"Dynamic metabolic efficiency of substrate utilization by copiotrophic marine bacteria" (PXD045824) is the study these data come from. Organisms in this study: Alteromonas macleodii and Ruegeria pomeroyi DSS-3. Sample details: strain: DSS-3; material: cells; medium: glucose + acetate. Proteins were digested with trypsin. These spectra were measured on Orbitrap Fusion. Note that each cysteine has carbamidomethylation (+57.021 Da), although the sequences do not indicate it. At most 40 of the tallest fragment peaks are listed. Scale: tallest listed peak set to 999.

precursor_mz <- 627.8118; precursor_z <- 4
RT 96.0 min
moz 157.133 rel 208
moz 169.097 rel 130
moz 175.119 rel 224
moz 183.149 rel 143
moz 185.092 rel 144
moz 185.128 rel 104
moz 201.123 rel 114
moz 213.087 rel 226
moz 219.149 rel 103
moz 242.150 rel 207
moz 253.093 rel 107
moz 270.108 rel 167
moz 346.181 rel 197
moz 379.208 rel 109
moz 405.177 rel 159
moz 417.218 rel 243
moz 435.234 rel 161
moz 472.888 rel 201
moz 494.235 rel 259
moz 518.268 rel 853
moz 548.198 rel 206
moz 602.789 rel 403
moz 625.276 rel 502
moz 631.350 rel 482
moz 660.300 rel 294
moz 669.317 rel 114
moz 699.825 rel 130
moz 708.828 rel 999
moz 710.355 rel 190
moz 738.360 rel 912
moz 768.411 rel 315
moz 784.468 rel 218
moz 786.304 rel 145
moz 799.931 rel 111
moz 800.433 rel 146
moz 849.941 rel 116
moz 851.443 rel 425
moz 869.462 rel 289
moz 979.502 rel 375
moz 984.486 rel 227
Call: AAVHDMILQLPDGYDTHITAGGGR (0.99)
Modifications: none; Elemental formula: C108H170N32O35S; Calculated mass: 2507.2227 Da; Bond coverage: 18 of 23; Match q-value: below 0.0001; Taxon: Ruegeria pomeroyi
What each peak is: y14^2+ = 708.828; b7 = 738.360; y6 = 518.268; b6 = 625.276; y7 = 631.350; b8 = 851.443; y12^2+ = 602.789; b9 = 979.502; y8 = 768.411; y13^2+ = 660.300; y9 = 869.462; b5 = 494.235; y5 = 417.218; y10 = 984.486; PD internal = 213.087; y1 = 175.119; b3 = 242.150; PDGYD internal = 548.198; y14^3+ = 472.888; y4 = 346.181; PDG internal = 270.108; y9^2+ = 435.234; PD-CO internal = 185.092; y14-H2O^2+ = 699.825; b4 = 379.208; HD internal = 253.093